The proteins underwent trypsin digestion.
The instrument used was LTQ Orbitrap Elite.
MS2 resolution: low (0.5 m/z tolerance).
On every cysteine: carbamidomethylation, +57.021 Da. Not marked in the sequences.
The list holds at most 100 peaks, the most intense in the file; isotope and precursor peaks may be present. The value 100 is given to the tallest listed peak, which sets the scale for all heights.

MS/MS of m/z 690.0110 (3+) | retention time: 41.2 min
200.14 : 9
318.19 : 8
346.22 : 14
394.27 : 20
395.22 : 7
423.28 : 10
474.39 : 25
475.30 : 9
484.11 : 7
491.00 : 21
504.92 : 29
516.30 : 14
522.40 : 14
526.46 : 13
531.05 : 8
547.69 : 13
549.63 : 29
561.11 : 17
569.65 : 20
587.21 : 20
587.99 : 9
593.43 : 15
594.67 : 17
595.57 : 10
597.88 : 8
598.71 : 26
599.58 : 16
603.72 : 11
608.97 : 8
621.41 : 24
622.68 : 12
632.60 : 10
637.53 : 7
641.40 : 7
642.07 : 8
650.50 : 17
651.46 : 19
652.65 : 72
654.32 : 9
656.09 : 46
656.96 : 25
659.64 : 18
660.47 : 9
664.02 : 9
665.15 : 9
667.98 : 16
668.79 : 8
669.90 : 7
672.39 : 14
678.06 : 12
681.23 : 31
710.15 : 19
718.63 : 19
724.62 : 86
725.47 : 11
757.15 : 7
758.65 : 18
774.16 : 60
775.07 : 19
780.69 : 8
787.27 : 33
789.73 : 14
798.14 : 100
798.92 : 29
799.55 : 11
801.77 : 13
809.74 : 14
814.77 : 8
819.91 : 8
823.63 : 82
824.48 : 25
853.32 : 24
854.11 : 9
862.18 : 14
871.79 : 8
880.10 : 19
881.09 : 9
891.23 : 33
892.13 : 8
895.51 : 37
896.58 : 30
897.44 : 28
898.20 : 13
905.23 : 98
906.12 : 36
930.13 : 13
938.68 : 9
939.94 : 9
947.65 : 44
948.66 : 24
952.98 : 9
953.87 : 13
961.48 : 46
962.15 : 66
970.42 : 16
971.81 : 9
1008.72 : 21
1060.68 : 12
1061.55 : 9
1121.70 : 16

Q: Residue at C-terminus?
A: Lysine [K].

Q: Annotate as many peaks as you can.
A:
m/z 318.19: a3
m/z 346.22: b3
m/z 423.28: y3
m/z 474.39: b4 or y7^2
m/z 504.92: b8^2
m/z 522.40: y4
m/z 531.05: y8^2
m/z 621.41: b5
m/z 632.60: b10-H2O^2 or y5-H2O
m/z 641.40: b10^2
m/z 650.50: y5
m/z 656.09: y10^2
m/z 710.15: b11^2
m/z 724.62: y11^2
m/z 774.16: b12^2
m/z 787.27: y6
m/z 798.14: y12^2
m/z 814.77: b13-H2O^2
m/z 823.63: b13^2
m/z 862.18: y13^2
m/z 895.51: b7
m/z 905.23: b14^2
m/z 947.65: y7
m/z 948.66: y7 iso1
m/z 961.48: b15^2
m/z 1008.72: b8
m/z 1060.68: y8
m/z 1061.55: y8 iso1
m/z 1121.70: b9

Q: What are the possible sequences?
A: [-17.0265]-QYAQFHHLLCHQVYLK - 99%

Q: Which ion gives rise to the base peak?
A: Peak at m/z 798.14, assigned y12^2: the last 12 residues (FHHLLCHQVYLK), charge 2+.

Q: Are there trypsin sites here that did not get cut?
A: There are none.

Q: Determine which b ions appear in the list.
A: b3, b5, b7, b8, b9, b10, b11, b12, b13, b14 and b15.